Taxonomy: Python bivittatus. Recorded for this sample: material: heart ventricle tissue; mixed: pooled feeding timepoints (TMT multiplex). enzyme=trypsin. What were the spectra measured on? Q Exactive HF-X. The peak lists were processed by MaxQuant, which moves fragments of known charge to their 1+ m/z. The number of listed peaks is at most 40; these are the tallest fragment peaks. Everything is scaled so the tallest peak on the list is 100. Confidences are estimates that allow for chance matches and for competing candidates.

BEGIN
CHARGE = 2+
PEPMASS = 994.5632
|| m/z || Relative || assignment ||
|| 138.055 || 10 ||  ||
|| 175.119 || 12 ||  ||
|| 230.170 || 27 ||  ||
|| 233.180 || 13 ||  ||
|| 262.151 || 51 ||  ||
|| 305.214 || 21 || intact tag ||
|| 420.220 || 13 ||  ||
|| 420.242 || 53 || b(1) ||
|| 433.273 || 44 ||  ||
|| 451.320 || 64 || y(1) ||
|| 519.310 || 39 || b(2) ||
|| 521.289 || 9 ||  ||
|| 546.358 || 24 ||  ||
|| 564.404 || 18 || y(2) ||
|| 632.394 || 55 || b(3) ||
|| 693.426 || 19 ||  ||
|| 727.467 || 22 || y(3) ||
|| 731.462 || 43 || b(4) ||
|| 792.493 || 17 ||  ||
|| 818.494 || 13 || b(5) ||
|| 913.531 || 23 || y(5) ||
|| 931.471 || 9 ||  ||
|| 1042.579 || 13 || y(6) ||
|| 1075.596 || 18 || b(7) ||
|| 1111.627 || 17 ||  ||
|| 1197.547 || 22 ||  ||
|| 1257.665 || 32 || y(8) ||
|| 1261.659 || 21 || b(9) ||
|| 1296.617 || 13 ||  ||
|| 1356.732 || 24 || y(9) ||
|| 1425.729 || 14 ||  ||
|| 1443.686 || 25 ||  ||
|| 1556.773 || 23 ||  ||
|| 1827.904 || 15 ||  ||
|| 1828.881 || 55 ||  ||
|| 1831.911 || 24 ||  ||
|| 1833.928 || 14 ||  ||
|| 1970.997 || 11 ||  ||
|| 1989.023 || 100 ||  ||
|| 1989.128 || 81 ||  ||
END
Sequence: (tmtpro)-DVIVSQEGEYIK(tmtpro)
Chance of being right: 0.99
Mods: a TMTpro tag on the N-terminus and a TMTpro tag on K12
Bonds covered: 10 of 11
Protein: Echinoderm microtubule-associated protein-like 4 (EML4, A0A9F5J3E1)
Position in protein: 105-116
Species: Python bivittatus
Neutral mass: 1987.112 Da